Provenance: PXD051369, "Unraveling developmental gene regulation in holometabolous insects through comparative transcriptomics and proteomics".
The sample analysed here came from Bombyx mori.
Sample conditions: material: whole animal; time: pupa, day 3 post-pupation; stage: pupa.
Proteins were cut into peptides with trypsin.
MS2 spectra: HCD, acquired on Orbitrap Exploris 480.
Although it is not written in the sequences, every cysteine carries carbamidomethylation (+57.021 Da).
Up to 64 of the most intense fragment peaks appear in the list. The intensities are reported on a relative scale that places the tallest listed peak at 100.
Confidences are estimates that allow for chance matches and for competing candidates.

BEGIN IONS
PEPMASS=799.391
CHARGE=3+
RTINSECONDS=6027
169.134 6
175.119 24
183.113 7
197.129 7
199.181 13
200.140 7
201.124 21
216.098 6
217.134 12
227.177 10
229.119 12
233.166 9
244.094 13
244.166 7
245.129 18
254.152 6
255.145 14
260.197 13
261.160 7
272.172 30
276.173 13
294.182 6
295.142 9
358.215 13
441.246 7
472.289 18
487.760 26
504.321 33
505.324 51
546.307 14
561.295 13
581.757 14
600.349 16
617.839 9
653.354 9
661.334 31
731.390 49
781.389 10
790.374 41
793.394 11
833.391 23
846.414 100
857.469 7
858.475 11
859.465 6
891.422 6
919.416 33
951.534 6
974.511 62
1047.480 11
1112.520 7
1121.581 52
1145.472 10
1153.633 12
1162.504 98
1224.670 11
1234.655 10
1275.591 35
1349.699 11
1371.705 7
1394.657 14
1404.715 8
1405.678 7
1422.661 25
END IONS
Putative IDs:
#1 RLFEDEEQDLFKDMQSLPR (99%)
Monoisotopic mass: 2395.1478 Da
Bond coverage: 14 of 18
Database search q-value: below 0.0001
Residues whose order the peaks leave open: R1-E4, S16-L17
Peaks accounted for: 846.414 is y7, 1162.504 is b9, 974.511 is y8, 1121.581 is y9, 731.390 is y6, 790.374 is b6, 1275.591 is b10, 919.416 is b7, 661.334 is b5, 272.172 is y2, 487.760 is y8++, 1422.661 is b11, 175.119 is y1, 833.391 is b13++, 201.124 is internal SL, 472.289 is y4, 600.349 is y5, 255.145 is y2-NH3, 1394.657 is a11, 581.757 is b9++, 546.307 is b4, 244.094 is internal QD, 561.295 is y9++, 276.173 is internal FK, 229.119 is internal DL, 1349.699 is y11, 1047.480 is b8, 793.394 is precursor-H2O+++, 1234.655 is y10, 1145.472 is b9-NH3, 617.839 is y10++, 233.166 is internal LF-CO, 183.113 is internal SL-H2O, 261.160 is internal LF, 891.422 is a7, 216.098 is internal QS